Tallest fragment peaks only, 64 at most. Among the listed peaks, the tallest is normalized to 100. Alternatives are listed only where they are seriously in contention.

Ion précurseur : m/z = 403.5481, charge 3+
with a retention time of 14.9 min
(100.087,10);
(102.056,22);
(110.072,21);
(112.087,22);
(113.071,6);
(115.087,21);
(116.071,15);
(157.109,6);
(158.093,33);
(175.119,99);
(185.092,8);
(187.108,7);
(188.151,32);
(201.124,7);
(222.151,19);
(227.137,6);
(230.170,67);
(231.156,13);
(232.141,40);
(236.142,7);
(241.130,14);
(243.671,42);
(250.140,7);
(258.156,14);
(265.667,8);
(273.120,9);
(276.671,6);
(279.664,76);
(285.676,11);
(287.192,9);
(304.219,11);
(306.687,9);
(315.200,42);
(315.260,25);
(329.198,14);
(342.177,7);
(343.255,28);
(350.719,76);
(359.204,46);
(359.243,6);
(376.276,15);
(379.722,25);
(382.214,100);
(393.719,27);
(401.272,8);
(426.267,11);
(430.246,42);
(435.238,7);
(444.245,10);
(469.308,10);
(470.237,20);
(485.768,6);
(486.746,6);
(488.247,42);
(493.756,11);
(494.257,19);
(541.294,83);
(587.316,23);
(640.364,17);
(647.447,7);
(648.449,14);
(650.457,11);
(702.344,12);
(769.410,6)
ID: (tmt)-GRDVETM(ox)R (near certain)
Share of listed intensity explained: 53%
Bonds covered: 7 of 7
From protein: Importin subunit alpha-4 (Kpna3, O35344)
Location: 19-26
Measured neutral mass: 1207.622 Da
Residues the ladder does not order: none
Identified fragments:
(100.087,10) "none";
(102.056,22) "E immonium";
(110.072,21) "none";
(112.087,22) "R-NH3 immonium";
(113.071,6) "none";
(115.087,21) "none";
(116.071,15) "none";
(157.109,6) "y1-H2O";
(158.093,33) "y1-NH3";
(175.119,99) "y1";
(185.092,8) "none";
(187.108,7) "none";
(188.151,32) "none";
(201.124,7) "none";
(222.151,19) "b2++";
(227.137,6) "none";
(230.170,67) "intact tag";
(231.156,13) "none";
(232.141,40) "none";
(236.142,7) "none";
(241.130,14) "none";
(243.671,42) "none";
(250.140,7) "none";
(258.156,14) "y2-CH4SO";
(265.667,8) "none";
(273.120,9) "none";
(276.671,6) "none";
(279.664,76) "b3++";
(285.676,11) "none";
(287.192,9) "b1";
(304.219,11) "none";
(306.687,9) "none";
(315.200,42) "none";
(315.260,25) "none";
(329.198,14) "b4++";
(342.177,7) "none";
(343.255,28) "none";
(350.719,76) "none";
(359.204,46) "y3-CH4SO";
(359.243,6) "none";
(376.276,15) "none";
(379.722,25) "none";
(382.214,100) "p-CH4SO+++";
(393.719,27) "b5++";
(401.272,8) "none";
(426.267,11) "b2-NH3";
(430.246,42) "none";
(435.238,7) "b6-H2O++";
(444.245,10) "b6++";
(469.308,10) "none";
(470.237,20) "none";
(485.768,6) "none";
(486.746,6) "none";
(488.247,42) "y4-CH4SO";
(493.756,11) "none";
(494.257,19) "none";
(541.294,83) "b3-NH3";
(587.316,23) "y5-CH4SO";
(640.364,17) "b4-NH3";
(647.447,7) "none";
(648.449,14) "none";
(650.457,11) "none";
(702.344,12) "y6-CH4SO";
(769.410,6) "b5-NH3"

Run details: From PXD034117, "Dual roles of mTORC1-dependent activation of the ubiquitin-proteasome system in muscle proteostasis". Source organism: Mus musculus. Sample conditions: material: skeletal muscle. The protein sample was treated with trypsin for digestion. Analysis was carried out on Q Exactive HF.